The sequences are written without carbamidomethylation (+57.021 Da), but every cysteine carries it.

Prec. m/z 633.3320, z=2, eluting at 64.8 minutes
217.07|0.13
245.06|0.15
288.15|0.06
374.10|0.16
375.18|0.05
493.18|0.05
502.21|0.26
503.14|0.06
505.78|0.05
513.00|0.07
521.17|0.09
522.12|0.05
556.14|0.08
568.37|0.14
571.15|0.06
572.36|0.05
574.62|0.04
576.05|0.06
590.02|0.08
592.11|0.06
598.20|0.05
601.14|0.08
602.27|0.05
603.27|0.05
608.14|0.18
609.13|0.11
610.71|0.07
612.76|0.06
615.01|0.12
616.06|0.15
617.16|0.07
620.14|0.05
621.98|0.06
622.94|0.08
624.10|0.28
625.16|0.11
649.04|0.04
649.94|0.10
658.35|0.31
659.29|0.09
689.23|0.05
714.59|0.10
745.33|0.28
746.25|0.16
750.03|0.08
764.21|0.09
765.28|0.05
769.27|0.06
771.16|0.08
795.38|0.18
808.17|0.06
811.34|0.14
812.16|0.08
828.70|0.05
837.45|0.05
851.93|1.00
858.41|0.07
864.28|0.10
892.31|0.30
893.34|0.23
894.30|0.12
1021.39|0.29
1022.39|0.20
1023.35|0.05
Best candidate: MLEFSGVDVLR
Match probability: 99%
Intensity explained: 39% | Bonds covered: 6 of 10 | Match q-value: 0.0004 | Neutral mass: 1264.649 Da | Order not shown by the fragments: M1-L2, G6-V7, D8-V9, L10-R11
Assigned peaks: y(2) 288.15, y(4) 502.21, y(6) 658.35, y(7) 745.33, y(8) 892.31, y(9) 1021.39, b(2) 245.06, b(3) 374.10, b(4) 521.17, b(5) 608.14, b(7) 764.21, a(2) 217.07, a(4) 493.18, prec-H2O++ 624.10, b(3) isotope 375.18, y(6) isotope 659.29, b(7) isotope 765.28, y(9) isotope 1022.39

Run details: Enzyme: trypsin. Fragment ions were generated by CID. Expect fragment mass errors of up to 0.5 m/z.